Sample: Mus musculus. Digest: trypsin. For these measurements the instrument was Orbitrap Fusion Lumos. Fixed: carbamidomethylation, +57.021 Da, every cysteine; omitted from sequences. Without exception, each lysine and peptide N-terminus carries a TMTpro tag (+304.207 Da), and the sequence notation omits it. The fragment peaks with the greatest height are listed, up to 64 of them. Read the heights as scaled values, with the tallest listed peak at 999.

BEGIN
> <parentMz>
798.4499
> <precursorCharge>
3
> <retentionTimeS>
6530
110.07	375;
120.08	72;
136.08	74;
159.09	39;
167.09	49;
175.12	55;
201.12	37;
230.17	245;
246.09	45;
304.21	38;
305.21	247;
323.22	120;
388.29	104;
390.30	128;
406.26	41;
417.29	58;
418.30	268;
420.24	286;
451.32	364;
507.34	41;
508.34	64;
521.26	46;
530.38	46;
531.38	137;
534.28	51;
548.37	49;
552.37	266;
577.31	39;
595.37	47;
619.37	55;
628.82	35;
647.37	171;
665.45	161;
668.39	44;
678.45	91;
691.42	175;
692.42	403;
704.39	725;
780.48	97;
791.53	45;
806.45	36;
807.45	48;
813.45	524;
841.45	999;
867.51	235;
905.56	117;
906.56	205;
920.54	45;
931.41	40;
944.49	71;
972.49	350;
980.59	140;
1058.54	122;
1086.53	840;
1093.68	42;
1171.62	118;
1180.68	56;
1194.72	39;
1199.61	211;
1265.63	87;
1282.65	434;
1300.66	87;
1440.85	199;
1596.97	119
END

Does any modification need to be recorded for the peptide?
Yes: deamidation on N1.

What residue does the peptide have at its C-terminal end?
K, that is, lysine.

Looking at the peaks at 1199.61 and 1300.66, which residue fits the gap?
Here the gap is 101.05, a match for threonine (T) with its residue mass of 101.05.

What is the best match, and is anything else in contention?
N(deam)GGLGHMNITLLSDITK
Estimated confidence: high

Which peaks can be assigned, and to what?
110.07 -> imm(H), 201.12 -> int. LS, 246.09 -> int. MN, 305.21 -> cleaved tag, 420.24 -> b1, 451.32 -> y1, 534.28 -> b3, 552.37 -> y2, 619.37 -> a4, 647.37 -> b4, 665.45 -> y3, 704.39 -> b5, 780.48 -> y4, 813.45 -> a6, 841.45 -> b6, 867.51 -> y5, 944.49 -> a7, 972.49 -> b7, 980.59 -> y6, 1058.54 -> a8, 1086.53 -> b8, 1093.68 -> y7, 1171.62 -> a9, 1194.72 -> y8, 1199.61 -> b9, 1282.65 -> b10-H2O, 1300.66 -> b10

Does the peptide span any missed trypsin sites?
Missed sites: 0.